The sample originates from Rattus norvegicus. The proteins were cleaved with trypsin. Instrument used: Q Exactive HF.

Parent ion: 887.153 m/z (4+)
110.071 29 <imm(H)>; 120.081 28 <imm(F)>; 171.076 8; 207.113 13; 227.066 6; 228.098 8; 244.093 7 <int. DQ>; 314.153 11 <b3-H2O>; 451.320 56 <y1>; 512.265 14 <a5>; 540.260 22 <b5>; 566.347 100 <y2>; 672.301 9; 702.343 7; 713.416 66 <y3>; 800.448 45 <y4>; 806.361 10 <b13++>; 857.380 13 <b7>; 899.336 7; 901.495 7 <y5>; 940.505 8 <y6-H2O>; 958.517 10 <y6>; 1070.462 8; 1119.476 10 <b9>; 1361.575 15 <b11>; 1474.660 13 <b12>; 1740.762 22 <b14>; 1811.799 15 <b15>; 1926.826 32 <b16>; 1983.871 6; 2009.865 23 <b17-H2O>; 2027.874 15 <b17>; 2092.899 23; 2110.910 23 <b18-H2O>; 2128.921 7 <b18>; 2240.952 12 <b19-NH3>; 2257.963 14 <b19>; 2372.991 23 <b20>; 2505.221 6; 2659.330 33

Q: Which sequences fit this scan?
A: {"MTVAHMWFDNQIHEADTTEDQSGTSFDK(+304.21)": "firm"}